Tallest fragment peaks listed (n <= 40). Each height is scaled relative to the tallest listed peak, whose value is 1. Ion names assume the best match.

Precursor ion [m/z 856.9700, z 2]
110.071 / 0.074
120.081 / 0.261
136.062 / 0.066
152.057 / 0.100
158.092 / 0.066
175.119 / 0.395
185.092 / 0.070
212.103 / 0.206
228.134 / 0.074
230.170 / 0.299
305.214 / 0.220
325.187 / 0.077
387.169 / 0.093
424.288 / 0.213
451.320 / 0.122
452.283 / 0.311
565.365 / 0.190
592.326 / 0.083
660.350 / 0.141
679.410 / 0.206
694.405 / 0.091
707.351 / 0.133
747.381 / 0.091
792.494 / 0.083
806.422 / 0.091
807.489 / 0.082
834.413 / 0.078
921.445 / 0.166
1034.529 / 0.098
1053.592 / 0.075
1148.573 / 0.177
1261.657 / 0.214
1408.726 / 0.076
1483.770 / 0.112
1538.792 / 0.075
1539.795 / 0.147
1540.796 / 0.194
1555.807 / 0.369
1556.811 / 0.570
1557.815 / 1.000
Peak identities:
y1 +R	175.119
y6	660.350
y7 +S	747.381
y8 +S	834.413
y9 +S	921.445
y10 +L	1034.529
y11 +N	1148.573
y12 +L	1261.657
b1 +(+304.21)-F	452.283
b2 +L	565.365
b3 +N	679.410
b4 +L	792.494
b7 +SSS	1053.592
y1-NH3	158.092
a1	424.288
int(PSMA)	387.169
immonium F	120.081
whole tag	305.214
Peptide: (+304.21)-FLNLSSSPSMAVR
Confidence: very strong
Molecular formula: C69[13C]7H126N18[15N]2O22S
Calculated monoisotopic mass: 1711.9252 Da
Explained intensity: 43%
Observed mass: 1711.925 Da
Order not fixed by the main ion series: P8-V12

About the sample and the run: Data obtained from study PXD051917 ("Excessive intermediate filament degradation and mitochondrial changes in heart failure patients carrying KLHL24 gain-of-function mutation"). The specimen is from Homo sapiens. Digest: trypsin. The measurements used Orbitrap Exploris 480 as the mass spectrometer and HCD for fragmentation.